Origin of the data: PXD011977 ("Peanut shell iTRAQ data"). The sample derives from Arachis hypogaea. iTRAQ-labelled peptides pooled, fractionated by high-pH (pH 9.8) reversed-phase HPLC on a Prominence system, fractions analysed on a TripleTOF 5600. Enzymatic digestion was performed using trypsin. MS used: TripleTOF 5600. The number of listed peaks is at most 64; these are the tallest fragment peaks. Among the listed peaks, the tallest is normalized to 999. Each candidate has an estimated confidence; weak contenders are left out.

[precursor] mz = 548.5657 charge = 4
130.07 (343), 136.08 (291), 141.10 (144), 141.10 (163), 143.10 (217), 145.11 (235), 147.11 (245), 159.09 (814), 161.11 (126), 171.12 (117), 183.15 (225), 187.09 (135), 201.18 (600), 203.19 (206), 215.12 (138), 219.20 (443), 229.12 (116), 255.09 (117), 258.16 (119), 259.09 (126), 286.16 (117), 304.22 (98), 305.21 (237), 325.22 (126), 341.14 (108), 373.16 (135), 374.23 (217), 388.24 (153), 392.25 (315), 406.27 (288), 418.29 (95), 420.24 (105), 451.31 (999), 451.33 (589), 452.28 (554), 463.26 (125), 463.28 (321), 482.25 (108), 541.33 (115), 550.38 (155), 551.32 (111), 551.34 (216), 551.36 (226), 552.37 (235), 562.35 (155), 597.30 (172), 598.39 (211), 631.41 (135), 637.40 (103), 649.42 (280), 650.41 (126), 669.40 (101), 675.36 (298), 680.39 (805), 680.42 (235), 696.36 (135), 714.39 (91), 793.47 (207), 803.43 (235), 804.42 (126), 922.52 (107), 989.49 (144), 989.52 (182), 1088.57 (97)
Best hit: (itraq8)-SAPDQWVMLPLPTK(itraq8)
Match confidence: 0.99
Chemical formula: C87[13C]14H163N23[15N]2O26S
Calculated monoisotopic mass: 2190.2332 Da
Precursor mass error: +0.2 ppm
From protein: Importin N-terminal domain-containing protein (Ahy_A05g022162, A0A445CZU0)
Protein positions: 885-898
Organism: Arachis hypogaea
Measured neutral mass: 2190.234 Da
Residues the ladder does not order: P3-D4, M8-L11
Interpreted peaks: {"imm W": 159.09, "cleaved tag": 305.21, "y3++": 325.22, "b1": 392.25, "y1": 451.31, "b2": 463.28, "y2": 552.37, "y3-H2O": 631.41, "y3": 649.42, "b4": 675.36, "b5": 803.43, "b6": 989.49, "b7": 1088.57}